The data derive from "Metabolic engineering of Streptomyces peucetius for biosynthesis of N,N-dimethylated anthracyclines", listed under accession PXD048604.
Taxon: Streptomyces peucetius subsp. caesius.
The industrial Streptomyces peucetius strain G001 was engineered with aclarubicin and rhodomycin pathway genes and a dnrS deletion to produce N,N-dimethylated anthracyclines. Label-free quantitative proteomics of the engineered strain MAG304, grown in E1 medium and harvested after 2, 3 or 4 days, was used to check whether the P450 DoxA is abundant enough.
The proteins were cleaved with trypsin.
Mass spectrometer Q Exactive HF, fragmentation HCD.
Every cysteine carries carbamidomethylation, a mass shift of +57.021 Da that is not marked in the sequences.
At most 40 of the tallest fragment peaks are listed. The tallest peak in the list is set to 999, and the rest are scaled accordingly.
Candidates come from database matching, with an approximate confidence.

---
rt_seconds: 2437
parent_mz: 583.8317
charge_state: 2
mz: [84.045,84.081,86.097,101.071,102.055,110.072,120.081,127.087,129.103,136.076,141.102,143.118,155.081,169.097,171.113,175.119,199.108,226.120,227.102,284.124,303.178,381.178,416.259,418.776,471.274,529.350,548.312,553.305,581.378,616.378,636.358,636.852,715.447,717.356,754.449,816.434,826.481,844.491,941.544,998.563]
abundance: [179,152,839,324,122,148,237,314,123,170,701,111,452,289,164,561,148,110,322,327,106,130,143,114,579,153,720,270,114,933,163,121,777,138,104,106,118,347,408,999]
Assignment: APGPEVSLLQR (99%)
Calculated mass: 1165.6455 Da | Backbone bonds with an ion: 10 of 10 | Protein: ROK family protein (OGH68_04140, A0ABY6I177) | Position in protein: 288-298 | Organism: Streptomyces peucetius | Stretches of unproven order: none
Fragment assignments:
- 175.119: y1 +R
- 303.178: y2 +Q
- 416.259: y3 +L
- 529.350: y4 +L
- 616.378: y5 +S
- 715.447: y6 +V
- 844.491: y7 +E
- 941.544: y8 +P
- 471.274: y8²⁺
- 998.563: y9 +G
- 548.312: y10²⁺ +P
- 169.097: b2 +AP
- 226.120: b3 +G
- 826.481: y7-H2O
- 141.102: a2
- 127.087: internal PG-CO
- 155.081: internal PG
- 199.108: internal PE-CO
- 227.102: internal PE
- 284.124: internal GPE
- 381.178: internal PGPE
- 84.045: imm(E-H2O)
- 86.097: imm(L/I)
- 101.071: imm(Q)
- 102.055: imm(E)